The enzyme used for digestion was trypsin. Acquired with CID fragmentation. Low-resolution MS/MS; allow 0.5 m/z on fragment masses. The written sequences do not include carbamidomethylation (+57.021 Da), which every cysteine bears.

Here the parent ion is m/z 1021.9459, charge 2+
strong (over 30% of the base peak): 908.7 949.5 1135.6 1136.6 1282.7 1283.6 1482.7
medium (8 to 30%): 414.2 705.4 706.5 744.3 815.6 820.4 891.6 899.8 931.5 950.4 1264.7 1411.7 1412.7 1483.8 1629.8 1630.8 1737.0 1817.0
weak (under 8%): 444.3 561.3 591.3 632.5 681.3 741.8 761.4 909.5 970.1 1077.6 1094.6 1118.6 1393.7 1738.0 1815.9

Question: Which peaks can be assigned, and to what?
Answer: b3 at 414.2; y3 at 444.3; b4 at 561.3; y4 at 591.3; b5 at 632.5; y5 at 705.4; y5 M+1 at 706.5; y11^2 at 741.8; b6 at 761.4; y12^2 at 815.6; y6 at 820.4; b7-NH3 at 891.6; y13-H2O^2 at 899.8; y13^2 or b7 at 908.7; y7-H2O at 931.5; y7 at 949.5; y7 M+1 at 950.4; b8-NH3 at 1077.6; b8 at 1094.6; y8-NH3 at 1118.6; y8 at 1135.6; y8 M+1 at 1136.6; y9-H2O at 1264.7; y9 at 1282.7; y9 M+1 at 1283.6; y10-H2O at 1393.7; y10 at 1411.7; y10 M+1 at 1412.7; y11 at 1482.7; y11 M+1 at 1483.8; y12 at 1629.8; y12 M+1 at 1630.8; b13 at 1737.0; b13 M+1 at 1738.0; y13 at 1815.9; y13 M+1 at 1817.0

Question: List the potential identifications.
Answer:
1. NIWFAEFWEDNFHCK [0.99]

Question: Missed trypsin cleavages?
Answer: Missed sites: 0.

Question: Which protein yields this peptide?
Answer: Metabotropic glutamate receptor 4 (Grm4, Q68EF4, Mus musculus), residues 359 to 373 (shared; other genes: 1).